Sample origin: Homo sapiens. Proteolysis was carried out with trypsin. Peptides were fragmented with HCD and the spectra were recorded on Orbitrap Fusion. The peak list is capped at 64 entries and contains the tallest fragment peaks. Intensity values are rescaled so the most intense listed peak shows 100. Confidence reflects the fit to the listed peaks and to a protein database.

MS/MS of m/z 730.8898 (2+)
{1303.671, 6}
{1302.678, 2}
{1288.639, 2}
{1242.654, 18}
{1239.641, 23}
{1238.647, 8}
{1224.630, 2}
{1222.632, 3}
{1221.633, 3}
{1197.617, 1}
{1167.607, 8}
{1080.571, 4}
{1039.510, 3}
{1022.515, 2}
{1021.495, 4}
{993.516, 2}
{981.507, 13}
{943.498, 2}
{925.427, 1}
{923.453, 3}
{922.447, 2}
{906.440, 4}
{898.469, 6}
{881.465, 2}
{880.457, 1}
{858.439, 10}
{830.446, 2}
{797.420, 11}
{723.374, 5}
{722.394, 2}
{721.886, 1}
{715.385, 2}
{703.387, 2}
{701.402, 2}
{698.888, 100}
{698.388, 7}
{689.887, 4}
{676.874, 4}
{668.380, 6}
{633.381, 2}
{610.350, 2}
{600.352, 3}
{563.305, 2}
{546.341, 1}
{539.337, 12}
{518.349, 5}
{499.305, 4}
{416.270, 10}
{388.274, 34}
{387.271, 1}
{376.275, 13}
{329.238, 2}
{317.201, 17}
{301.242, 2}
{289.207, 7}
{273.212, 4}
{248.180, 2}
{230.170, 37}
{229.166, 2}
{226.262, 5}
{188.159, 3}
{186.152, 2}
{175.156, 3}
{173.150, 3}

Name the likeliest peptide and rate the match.
[TMT6plex]-SVM[Oxidation]TEEYK[TMT6plex]
Reliability: confident
Runners-up: none

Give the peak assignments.
230.170 is cleaved tag, 289.207 is a1, 317.201 is b1, 376.275 is y1, 388.274 is a2, 416.270 is b2, 499.305 is b3-CH4SO, 539.337 is y2, 563.305 is b3, 600.352 is b4-CH4SO, 668.380 is y3, 698.888 is parent-CH4SO^2, 721.886 is parent-H2O^2, 797.420 is y4, 858.439 is b6-CH4SO, 880.457 is y5-H2O, 898.469 is y5, 981.507 is y6-CH4SO, 1021.495 is b7-CH4SO, 1080.571 is y7-CH4SO

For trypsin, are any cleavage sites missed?
No site was missed.